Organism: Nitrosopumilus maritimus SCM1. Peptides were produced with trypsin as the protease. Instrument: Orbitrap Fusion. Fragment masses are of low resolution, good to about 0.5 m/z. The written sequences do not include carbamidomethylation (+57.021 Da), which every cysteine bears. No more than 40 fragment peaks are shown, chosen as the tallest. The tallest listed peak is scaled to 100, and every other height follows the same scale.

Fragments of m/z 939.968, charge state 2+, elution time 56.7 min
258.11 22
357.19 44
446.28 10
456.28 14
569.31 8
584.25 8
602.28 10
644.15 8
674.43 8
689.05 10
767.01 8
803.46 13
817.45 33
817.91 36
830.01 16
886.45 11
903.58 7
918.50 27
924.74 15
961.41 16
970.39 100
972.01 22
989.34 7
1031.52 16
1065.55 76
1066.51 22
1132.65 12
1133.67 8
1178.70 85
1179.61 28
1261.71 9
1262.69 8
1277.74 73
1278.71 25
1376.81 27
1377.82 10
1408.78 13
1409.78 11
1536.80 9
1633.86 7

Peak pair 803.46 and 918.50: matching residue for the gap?
The gap is 115.04, which matches aspartate (D), residue mass 115.03.

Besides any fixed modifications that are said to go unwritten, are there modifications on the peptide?
No modifications to list.

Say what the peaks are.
{"y4": 446.28, "y6": 674.43, "y7": 803.46, "y8": 918.50, "y9": 1065.55, "y10": 1178.70, "y11": 1277.74, "y12": 1376.81, "y12(2+)": 689.05, "y13": 1536.80, "y14(2+)": 817.91, "b6": 602.28, "b9": 961.41, "b6-H2O": 584.25, "y9 isotope": 1066.51, "y10 isotope": 1179.61, "y11 isotope": 1278.71, "y12 isotope": 1377.82}

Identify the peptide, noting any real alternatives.
ASSPCVVIFDELDSLAR (secure)

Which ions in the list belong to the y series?
y4, y6, y7, y8, y9, y10, y11, y12, y13 and y14.

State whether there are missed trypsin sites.
No missed cleavages.